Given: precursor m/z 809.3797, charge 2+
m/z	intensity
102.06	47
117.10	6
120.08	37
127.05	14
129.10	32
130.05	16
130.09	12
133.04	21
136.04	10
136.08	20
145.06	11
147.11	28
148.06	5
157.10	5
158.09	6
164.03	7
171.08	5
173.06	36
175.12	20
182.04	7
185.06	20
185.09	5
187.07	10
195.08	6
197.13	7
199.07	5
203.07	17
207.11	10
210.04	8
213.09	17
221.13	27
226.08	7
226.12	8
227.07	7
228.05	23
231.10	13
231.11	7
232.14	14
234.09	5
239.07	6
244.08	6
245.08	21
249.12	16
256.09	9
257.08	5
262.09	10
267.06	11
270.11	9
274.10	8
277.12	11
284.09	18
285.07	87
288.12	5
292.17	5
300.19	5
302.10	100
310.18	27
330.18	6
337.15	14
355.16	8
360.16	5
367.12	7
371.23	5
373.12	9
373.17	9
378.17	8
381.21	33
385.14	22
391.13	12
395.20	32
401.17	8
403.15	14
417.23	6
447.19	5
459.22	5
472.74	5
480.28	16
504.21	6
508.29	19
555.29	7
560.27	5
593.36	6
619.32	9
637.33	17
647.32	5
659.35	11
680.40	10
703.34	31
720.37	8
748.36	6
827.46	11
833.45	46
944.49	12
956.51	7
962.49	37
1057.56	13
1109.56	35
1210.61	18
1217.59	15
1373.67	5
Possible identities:
1. EN[+0.9840]GVC[+57.0215]TEFSLVAYK (more likely than not, 75%)
Ions assigned: 102.06 a1 | 120.08 immonium F | 129.10 y1-H2O | 130.09 y1-NH3 | 133.04 immonium C(cam) | 136.08 immonium Y | 147.11 y1 | 227.07 b2-H2O | 228.05 b2-NH3 | 245.08 b2 | 274.10 a3 | 284.09 b3-H2O | 285.07 b3-NH3 | 292.17 y2-H2O | 300.19 internal SLV | 302.10 b3 | 310.18 y2 | 360.16 internal TEF-H2O | 371.23 internal SLVA | 373.12 internal C[+57.0215]TE-H2O | 373.17 a4 | 378.17 internal TEF | 381.21 y3 | 391.13 internal C[+57.0215]TE | 401.17 b4 | 480.28 y4 | 593.36 y5 | 680.40 y6 | 827.46 y7 | 956.51 y8 | 1057.56 y9 | 1217.59 y10 | 1373.67 y12

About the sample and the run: Origin (species): Rattus norvegicus. Sample details: method: nanoLC-MS/MS, data-dependent acquisition, label-free. Protease for the digest: trypsin.